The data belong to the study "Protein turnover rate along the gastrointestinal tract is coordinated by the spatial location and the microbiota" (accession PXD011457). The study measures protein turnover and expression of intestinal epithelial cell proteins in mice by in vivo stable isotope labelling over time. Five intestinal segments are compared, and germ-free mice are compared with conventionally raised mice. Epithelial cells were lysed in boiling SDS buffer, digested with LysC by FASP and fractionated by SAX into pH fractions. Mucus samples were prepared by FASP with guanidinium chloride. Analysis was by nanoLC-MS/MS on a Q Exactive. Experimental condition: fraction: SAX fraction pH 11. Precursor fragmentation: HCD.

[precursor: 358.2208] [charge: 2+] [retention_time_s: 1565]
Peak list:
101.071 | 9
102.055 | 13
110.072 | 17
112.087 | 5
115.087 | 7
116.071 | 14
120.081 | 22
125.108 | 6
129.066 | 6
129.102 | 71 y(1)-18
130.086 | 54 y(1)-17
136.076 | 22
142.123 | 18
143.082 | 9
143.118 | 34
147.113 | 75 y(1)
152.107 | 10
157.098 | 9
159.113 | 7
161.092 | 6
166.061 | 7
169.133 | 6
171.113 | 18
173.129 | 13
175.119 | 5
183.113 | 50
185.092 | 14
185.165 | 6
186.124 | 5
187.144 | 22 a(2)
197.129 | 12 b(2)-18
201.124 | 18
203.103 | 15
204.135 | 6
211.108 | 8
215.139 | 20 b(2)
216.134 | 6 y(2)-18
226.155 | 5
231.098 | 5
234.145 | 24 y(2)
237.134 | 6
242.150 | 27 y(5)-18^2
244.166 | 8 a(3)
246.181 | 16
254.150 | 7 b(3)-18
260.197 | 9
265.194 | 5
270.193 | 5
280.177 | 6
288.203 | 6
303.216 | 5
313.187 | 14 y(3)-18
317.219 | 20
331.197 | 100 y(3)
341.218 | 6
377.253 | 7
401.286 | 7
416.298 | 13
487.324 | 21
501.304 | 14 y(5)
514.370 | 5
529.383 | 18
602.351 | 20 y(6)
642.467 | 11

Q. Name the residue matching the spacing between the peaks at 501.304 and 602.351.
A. It works out to 101.047, which fits threonine (T) (residue mass 101.048).

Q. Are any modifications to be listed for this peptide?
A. No.

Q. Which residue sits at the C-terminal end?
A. Lysine, symbol K.

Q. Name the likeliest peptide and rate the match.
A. LTGLPSK
Confidence: very likely, 90%
Alternative assignments: LTVASPK [long shot, 10%]

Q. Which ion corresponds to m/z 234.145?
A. The signal at m/z 234.145 corresponds to y(2), namely the last 2 residues (SK), charge 1+.

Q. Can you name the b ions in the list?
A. b2.

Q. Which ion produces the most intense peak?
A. The ion at m/z 331.197 is y(3), corresponding to the last 3 residues (PSK), charge 1+.

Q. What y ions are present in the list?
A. y1, y2, y3, y5 and y6.